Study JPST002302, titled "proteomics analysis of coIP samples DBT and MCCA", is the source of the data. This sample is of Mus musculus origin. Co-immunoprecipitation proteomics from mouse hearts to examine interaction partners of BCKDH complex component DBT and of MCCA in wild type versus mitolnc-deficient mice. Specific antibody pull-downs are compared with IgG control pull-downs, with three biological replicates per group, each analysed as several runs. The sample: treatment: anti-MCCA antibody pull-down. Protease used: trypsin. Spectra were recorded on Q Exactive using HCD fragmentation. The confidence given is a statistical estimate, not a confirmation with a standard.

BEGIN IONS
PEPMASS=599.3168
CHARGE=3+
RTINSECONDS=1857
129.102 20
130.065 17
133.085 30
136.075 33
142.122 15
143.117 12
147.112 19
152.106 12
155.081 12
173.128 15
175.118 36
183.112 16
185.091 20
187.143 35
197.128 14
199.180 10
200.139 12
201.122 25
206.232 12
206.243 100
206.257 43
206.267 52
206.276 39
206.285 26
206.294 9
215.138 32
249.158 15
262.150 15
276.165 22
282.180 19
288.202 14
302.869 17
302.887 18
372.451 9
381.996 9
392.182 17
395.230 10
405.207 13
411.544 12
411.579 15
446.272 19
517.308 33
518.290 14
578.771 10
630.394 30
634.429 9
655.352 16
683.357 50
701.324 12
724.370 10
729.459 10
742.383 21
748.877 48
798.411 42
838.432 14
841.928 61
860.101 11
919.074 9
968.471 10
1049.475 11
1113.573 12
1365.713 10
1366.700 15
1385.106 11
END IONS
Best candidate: ISVMGGEQAATVLATVAR plus a sodium ion in place of a proton (+21.982 Da), site not determined [0.90]
Source protein: Methylcrotonoyl-CoA carboxylase beta chain, mitochondrial (Mccc2, Q3ULD5); Location: 470-487
What each peak is: 175.118 = y1; 446.272 = y4; 517.308 = y5; 630.394 = y6; 729.459 = y7; 1365.713 = y14; 683.357 = y14++; 748.877 = y15++; 798.411 = y16++; 841.928 = y17++; 201.122 = b2; 183.112 = b2-H2O; 282.180 = b3-H2O; 1049.475 = b11-H2O; 173.128 = a2